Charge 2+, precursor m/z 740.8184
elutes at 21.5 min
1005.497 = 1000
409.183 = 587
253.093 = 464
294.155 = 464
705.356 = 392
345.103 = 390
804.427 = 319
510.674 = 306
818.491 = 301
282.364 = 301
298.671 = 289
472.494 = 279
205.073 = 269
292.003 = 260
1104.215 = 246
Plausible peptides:
1) DDNMSNVVNTSER: 0.90
PTMs: none
Chemical formula: C56H93N19O26S
Precursor error: -2.5 ppm
Intensity explained: 36%
Bond coverage: 4 of 12
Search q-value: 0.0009
Neutral mass: 1479.622 Da
Peak assignments: b3+ 345.103 | y6+ 705.356 | y7+ 804.427 | y9+ 1005.497

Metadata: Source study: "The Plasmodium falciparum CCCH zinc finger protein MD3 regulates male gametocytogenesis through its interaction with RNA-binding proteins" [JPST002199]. Conditions of this sample: organism: Plasmodium falciparum. The protease here was trypsin. Fragmented by HCD.